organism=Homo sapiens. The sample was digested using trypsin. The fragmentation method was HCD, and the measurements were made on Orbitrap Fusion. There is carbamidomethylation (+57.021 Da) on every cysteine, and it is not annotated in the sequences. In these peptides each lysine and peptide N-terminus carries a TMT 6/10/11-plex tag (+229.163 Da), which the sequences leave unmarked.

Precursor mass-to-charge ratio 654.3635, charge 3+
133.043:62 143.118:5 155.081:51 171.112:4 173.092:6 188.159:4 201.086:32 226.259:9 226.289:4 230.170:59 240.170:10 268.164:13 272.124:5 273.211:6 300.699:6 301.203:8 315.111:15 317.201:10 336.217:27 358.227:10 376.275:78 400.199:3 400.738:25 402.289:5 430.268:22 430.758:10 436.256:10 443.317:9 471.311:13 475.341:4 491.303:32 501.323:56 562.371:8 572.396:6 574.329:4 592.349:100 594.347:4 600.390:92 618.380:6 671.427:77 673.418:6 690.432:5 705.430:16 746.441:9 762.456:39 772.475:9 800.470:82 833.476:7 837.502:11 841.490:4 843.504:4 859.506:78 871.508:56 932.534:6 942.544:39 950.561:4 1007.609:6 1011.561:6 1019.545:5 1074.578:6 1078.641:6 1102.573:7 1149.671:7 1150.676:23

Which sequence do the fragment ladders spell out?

The neutral mass of the precursor (m/z 654.3635, 3+) is 1960.069 Da.

From a start of water plus a proton (19.018), the y ions read from the C-terminal end:
y1 376.275: +357.257 = K(+229.16)
y2 491.303: +115.028 = D
y3 592.349: +101.046 = T
y4 705.430: +113.081 = L/I
y5 762.456: +57.026 = G
y6 859.506: +97.050 = P
y7 1019.545: +160.039 = C(+57.02)
Interval from the last y ion to the full peptide (MH+): 941.53 = a gap, not read here

b series | from N-terminus | start H+ (1.007):
b1 317.201: +316.194 = S with the terminal +229.16
b3 501.323: +184.122 = a gap consistent with A + L/I
b4 600.390: +99.067 = V
b5 671.427: +71.037 = A
b6 800.470: +129.043 = E
b7 871.508: +71.038 = A
b8 942.544: +71.036 = A
b9 1102.573: +160.029 = C(+57.02)

What the steps support is S{184.122}VAEAACPGLTDK; they leave the rest open. Each L may be isoleucine.

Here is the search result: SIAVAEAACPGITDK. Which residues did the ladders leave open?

The gap of 184.122 is IA, calculated 184.121.
Whole peptide: calculated 1960.071 Da, measured 1960.069.

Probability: 99%
Fragment assignments: immonium C(cam) 133.043; internal AV-CO 143.118; internal PG 155.081; internal AV 171.112; internal AE-CO 173.092; internal AE 201.086; tag ion 230.170; internal PGI 268.164; internal AEA 272.124; internal CPG 315.111; b1+ 317.201; y1+ 376.275; a2+ 402.289; y2+ 491.303; b3+ 501.323; a4+ 572.396; y3+ 592.349; b4+ 600.390; b5+ 671.427; y4+ 705.430; y5+ 762.456; a6+ 772.475; b6+ 800.470; y6-H2O+ 841.490; y6+ 859.506; b7+ 871.508; b8+ 942.544; y7+ 1019.545; a9+ 1074.578; b9+ 1102.573